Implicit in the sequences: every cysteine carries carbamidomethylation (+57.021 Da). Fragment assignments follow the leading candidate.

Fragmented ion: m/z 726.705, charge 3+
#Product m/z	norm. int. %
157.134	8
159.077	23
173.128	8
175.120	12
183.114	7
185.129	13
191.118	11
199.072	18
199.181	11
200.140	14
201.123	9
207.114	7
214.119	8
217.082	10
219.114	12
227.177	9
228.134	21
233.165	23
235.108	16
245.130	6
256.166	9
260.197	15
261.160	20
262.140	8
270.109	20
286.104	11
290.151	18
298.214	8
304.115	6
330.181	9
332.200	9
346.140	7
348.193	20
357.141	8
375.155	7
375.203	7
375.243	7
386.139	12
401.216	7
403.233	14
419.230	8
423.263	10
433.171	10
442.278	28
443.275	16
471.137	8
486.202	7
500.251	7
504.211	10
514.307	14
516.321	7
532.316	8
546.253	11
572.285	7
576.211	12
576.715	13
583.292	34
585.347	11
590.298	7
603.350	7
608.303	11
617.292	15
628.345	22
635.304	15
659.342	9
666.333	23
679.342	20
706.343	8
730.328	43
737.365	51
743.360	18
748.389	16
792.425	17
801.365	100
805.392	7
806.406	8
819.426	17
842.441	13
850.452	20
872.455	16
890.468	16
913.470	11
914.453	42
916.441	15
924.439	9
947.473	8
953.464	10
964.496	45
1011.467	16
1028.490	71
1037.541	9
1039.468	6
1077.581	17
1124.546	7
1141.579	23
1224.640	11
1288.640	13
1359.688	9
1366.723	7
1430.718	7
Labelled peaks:
159.077 → b2
256.166 → LAA internal
260.197 → y2
270.109 → b3-H2O
286.104 → SES-H2O internal
290.151 → AAF internal
298.214 → LLA internal
304.115 → SES internal
330.181 → SFL-H2O internal
332.200 → AFL internal
348.193 → SFL internal
357.141 → b4-H2O
375.155 → b4
375.203 → FLN internal
403.233 → LAAF internal
423.263 → y3
471.137 → M[Oxidation]CY internal
504.211 → b5-H2O
583.292 → y4
617.292 → b6-H2O
635.304 → b6
666.333 → y5-CH4SO
730.328 → y5
737.365 → y6-CH4SO
748.389 → b7
801.365 → y6
819.426 → b8
850.452 → y7-CH4SO
872.455 → b9-H2O
890.468 → b9
914.453 → y7
964.496 → y8-CH4SO
1011.467 → y8-NH3
1028.490 → y8
1037.541 → b10
1077.581 → y9-CH4SO
1124.546 → y9-NH3
1141.579 → y9
1224.640 → y10-CH4SO
1288.640 → y10
1359.688 → y11
1366.723 → y12-CH4SO
1430.718 → y12
Proposed peptide: ASESFLLAAFLNLAM[Oxidation]CYLK, probability 99%
PTMs: oxidation on M15
Intensity explained: 57%
Protein match: Peptidyl-prolyl cis-trans isomerase FKBP5 (FKBP5, Q13451)
Protein's organism: Homo sapiens
Precursor neutral mass: 2177.093 Da

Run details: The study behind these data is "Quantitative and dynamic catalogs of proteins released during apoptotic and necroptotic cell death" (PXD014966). The specimen is from Homo sapiens. The sample: time: 3 h; method: label-free. The proteins were cleaved with trypsin. Fragmentation by HCD.